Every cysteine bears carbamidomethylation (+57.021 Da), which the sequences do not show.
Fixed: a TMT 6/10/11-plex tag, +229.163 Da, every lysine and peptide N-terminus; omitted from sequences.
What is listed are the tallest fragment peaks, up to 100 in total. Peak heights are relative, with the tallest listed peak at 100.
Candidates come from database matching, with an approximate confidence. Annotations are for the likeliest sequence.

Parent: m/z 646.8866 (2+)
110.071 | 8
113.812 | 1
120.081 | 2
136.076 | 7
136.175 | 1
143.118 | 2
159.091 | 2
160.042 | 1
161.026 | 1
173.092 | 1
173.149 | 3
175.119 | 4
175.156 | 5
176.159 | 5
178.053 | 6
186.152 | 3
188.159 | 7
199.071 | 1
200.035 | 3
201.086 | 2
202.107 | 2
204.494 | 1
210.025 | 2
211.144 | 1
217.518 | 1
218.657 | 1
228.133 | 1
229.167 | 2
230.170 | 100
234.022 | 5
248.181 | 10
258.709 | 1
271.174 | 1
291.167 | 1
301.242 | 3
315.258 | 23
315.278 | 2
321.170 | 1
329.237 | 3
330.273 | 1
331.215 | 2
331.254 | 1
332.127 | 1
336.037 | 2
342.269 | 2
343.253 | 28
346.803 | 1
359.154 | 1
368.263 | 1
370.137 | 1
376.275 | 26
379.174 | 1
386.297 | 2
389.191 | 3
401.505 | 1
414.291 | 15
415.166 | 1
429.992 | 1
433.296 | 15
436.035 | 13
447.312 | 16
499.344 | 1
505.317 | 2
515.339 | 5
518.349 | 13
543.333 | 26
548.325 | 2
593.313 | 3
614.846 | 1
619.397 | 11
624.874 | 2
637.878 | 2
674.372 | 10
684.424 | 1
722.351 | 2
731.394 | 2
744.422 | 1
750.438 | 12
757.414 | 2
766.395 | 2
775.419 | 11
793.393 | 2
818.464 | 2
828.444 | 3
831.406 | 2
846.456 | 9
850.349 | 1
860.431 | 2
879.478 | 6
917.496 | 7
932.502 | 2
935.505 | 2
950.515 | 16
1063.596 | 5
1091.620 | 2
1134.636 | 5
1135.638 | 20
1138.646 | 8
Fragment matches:
376.275,y1 +K
447.312,y2 +A
518.349,y3 +A
619.397,y4 +T
750.438,y5 +M
879.478,y6 +E
950.515,y7 +A
343.253,b1 +I
414.291,b2 +A
543.333,b3 +E
674.372,b4 +M
775.419,b5 +T
846.456,b6 +A
917.496,b7 +A
932.502,y7-H2O
757.414,b5-H2O
828.444,b6-H2O
315.258,a1
386.297,a2
515.339,a3
818.464,a6
637.878,p-H2O²⁺
173.092,TA internal
201.086,AE internal
332.127,AEM internal
230.170,tag ion
Call: IAEMTAAK 99%
Chemical formula: C51[13C]8H103N11[15N]2O16S
Matched intensity: 62%
Bond coverage: 7 of 7
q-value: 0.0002
Precursor neutral mass: 1291.759 Da
Residues the ladder does not order: none

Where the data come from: Peptides were generated by digestion with trypsin.